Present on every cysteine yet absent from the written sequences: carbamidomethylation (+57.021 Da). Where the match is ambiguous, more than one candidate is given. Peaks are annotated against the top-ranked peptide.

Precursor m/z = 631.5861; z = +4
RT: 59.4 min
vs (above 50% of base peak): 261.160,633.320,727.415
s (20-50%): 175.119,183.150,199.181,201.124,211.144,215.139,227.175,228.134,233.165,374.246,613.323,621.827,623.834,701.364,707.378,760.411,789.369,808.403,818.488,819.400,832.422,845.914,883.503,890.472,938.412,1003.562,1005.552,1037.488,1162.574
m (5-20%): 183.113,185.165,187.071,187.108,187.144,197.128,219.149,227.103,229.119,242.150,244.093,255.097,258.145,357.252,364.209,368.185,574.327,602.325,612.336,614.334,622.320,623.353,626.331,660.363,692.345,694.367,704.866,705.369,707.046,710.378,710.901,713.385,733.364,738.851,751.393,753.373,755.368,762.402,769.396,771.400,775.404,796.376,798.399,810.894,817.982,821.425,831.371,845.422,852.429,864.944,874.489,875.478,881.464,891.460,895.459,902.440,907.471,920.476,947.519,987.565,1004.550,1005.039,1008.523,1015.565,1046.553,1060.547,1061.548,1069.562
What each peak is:
- b2, 201.124
- y15++, 883.503
- y14++ isotope, 818.488
- b20+++, 755.368
- y3, 357.252
- y14++, 817.982
- y16++, 947.519
- b3, 258.145
- y15-H2O++, 874.489
- y18-NH3++, 1060.547
- b2-H2O, 183.113
- y17++, 1005.039
- y12++, 710.901
First choice: SLGEQDQMTLRPPEKVDLEPLK (very likely, 90%)
Elemental formula: C109H183N29O37S | Explained intensity: 12% | Backbone bonds with an ion: 9 of 21 | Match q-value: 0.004 | Organism: Homo sapiens | Neutral mass: 2522.315 Da | Residues the ladder does not order: S1-L2, E4-Q5, T9-L10, R11-E19, L21-K22

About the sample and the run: Organisms in this study: Homo sapiens and Mus musculus. Sample details: strain: hiPSC-derived induced neurons; material: induced neurons; time: 3 weeks; extract: postsynaptic density fraction. Enzyme used for proteolysis: trypsin. Spectra were acquired by HCD fragmentation; the instrument was Q Exactive.